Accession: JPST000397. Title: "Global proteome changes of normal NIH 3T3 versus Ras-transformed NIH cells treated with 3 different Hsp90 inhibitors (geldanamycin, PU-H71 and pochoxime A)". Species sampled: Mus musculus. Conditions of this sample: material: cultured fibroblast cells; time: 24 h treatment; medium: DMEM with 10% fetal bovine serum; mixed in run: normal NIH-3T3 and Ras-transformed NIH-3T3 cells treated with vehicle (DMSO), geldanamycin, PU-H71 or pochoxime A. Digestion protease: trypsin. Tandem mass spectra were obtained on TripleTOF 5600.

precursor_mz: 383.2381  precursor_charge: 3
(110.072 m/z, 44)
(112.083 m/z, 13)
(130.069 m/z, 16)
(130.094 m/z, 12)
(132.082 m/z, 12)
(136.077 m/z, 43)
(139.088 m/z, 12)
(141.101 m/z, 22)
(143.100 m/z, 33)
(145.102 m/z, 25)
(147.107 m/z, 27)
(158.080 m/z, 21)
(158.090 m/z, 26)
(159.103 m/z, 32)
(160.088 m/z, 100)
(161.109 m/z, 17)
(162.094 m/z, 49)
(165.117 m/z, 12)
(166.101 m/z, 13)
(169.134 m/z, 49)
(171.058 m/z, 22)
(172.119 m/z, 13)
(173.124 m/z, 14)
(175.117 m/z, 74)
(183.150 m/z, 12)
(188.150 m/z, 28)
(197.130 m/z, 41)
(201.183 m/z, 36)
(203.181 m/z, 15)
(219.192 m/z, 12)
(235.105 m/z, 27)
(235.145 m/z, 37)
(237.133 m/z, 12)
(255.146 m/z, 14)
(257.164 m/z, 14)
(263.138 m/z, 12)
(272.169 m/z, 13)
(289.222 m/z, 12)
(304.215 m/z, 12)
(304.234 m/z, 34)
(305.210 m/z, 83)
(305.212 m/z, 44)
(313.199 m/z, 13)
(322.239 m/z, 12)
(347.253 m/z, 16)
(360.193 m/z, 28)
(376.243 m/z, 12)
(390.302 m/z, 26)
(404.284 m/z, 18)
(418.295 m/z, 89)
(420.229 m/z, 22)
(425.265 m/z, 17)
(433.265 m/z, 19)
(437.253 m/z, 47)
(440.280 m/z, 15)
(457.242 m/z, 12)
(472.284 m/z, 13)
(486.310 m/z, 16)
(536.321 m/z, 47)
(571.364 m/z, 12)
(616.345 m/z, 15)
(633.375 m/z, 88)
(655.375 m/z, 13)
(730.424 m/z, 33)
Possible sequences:
1) [iTRAQ8plex]-LPPVYVR [0.90]
Modified residues: an iTRAQ 8-plex tag on the N-terminus; Calculated mass: 1146.7068 Da; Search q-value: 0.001; Species: Mus musculus
Matched peaks: 418.30 is b1 | 633.38 is y5 | 175.12 is y1 | 536.32 is y4 | 437.25 is y3 | 305.21 is tag ion | 136.08 is Imm-Y | 730.42 is y6 | 360.19 is int(PVY) | 390.30 is a1 | 158.09 is y1-NH3 | 420.23 is y3-NH3 | 616.35 is y5-NH3 | 257.16 is y2-NH3 | 457.24 is int(PPVY)